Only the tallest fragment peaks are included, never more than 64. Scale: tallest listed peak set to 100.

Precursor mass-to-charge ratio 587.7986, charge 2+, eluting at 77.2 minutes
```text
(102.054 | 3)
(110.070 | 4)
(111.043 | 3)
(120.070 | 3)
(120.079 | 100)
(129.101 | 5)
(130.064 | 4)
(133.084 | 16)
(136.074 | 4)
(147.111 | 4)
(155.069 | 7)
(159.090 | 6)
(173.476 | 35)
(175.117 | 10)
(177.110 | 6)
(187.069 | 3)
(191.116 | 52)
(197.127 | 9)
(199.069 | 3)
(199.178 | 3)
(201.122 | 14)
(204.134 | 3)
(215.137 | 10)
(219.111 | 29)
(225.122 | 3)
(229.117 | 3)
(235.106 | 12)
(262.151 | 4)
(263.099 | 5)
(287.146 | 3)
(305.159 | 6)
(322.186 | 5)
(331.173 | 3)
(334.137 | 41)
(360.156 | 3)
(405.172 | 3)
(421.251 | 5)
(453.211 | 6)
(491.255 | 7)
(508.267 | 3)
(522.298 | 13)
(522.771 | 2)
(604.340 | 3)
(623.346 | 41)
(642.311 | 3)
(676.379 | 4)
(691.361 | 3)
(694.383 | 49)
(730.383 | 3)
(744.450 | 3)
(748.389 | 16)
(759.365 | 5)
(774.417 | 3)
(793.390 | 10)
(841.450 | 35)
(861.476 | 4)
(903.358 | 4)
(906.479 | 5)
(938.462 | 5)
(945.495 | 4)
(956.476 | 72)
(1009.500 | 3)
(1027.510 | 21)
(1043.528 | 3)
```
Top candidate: FADFATTVFR
ID confidence: 0.99
Chemical formula: C56H79N13O15
Calculated mass: 1173.5819 Da
Mass error: +0.7 ppm
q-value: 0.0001
Source protein: Collagen alpha-6(VI) chain-like protein (ROHU_035255, A0A498LQS3)
Fragment matches: imm(F) = 120.079, y1 = 175.117, int. AD = 187.069, a2 = 191.116, int. TV = 201.122, b2 = 219.111, int. DF-CO = 235.106, int. DF = 263.099, y2-NH3 = 305.159, y2 = 322.186, b3 = 334.137, int. ADFA = 405.172, y3 = 421.251, y4 = 522.298, y5 = 623.346, y6-H2O = 676.379, y6 = 694.383, y7 = 841.450, y8-H2O = 938.462, y8 = 956.476, y9-H2O = 1009.500, y9 = 1027.510

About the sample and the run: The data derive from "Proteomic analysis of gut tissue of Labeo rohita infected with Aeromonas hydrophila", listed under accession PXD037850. The sample is from Labeo rohita. Sample conditions: material: intestine tissue; treatment: vehicle (PBS injection); time: 48 hours post infection. Digestion of the proteins employed trypsin. Instrument = Orbitrap Fusion; fragmentation = HCD.